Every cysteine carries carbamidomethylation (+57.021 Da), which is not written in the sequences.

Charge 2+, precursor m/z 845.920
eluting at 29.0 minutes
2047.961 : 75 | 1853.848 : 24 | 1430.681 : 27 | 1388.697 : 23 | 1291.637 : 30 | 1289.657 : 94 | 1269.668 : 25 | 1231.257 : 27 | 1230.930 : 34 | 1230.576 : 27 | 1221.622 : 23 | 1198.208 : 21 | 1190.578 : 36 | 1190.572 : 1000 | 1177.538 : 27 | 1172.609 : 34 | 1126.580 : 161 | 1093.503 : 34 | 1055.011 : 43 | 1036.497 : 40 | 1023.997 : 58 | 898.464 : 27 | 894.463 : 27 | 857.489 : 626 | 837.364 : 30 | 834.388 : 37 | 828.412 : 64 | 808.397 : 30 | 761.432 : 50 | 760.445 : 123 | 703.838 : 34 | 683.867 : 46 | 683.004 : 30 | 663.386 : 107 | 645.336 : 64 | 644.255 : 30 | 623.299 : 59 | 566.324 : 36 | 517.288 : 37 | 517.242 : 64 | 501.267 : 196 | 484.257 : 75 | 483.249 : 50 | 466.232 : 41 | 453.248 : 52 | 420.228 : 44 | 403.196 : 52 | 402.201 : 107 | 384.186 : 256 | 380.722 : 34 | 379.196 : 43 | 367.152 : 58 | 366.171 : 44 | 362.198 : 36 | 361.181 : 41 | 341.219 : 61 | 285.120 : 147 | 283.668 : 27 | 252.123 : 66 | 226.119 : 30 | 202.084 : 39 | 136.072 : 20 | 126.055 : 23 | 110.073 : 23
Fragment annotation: 202.084 (b2+), 285.120 (b3-H2O+), 384.186 (b4-H2O+), 402.201 (b4+), 453.248 (int(PGGGAI)), 483.249 (b5-H2O+), 501.267 (b5+), 623.299 (y5+), 645.336 (y13++), 834.388 (y7-NH3+), 1036.497 (y10+), 1093.503 (y11+), 1126.580 (y12-CH4SO+), 1190.572 (y12+), 1289.657 (y13+), 1388.697 (y14+)
Candidate: NSTVVPGGGAIDM[+15.9949]EISK
Confidence in the match: fairly confident
Calculated monoisotopic mass: 1689.8244 Da; Explained intensity: 48%; Cleavages seen: 7 of 16; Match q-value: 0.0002; Observed mass: 1689.825 Da; Order not shown by the fragments: N1-S2, G8-D12, M13-K17

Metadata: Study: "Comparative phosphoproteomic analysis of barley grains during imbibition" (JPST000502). Sample conditions: organism: Hordeum vulgare; strain: Golden Promise; material: embryo; extract: phosphopeptide enrichment (HAMMOC, titania). The peptides result from digestion with trypsin. Run on TripleTOF 5600.